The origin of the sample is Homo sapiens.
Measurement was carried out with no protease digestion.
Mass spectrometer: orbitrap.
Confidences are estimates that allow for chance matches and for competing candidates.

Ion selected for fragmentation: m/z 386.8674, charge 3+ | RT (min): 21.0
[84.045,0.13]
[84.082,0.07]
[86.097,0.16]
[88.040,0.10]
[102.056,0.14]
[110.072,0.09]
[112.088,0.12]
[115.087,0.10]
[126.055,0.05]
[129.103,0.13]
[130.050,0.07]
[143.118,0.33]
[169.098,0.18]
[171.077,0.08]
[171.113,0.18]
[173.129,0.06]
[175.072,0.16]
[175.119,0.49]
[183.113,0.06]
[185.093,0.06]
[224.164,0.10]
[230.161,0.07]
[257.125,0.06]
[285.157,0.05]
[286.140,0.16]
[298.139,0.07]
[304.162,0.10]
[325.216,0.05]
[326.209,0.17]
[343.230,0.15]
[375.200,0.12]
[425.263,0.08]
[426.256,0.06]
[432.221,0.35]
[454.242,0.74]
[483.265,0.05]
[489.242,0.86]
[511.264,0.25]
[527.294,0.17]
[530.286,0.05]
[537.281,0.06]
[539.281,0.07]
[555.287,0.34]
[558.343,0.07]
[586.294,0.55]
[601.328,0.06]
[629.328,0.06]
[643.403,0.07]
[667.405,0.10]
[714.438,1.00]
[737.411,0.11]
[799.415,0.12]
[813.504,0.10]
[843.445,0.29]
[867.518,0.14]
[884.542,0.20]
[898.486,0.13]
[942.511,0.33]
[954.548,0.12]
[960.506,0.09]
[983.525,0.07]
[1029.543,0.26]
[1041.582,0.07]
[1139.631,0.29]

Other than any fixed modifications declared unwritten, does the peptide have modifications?
No modification to report.

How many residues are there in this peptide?
11 residues.

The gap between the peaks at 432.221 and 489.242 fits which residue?
The distance between the peaks is 57.021, which fits the residue mass of glycine (G), 57.021.

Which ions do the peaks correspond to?
mz,ion
175.12,y1+
304.16,y2+
375.20,y3+
432.22,y4+
489.24,y5+
586.29,y6+
843.45,y8+
942.51,y9+
1029.54,y10+
298.14,b3-H2O+
454.24,b4-H2O+
555.29,b5-H2O+
102.06,a1+
84.05,immonium E-H2O
112.09,immonium R-NH3

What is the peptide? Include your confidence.
ESVRTPGGAER
Probability: 0.99

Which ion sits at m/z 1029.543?
Ion y10+ is the peak at m/z 1029.543: the last 10 residues (SVRTPGGAER), charge 1+.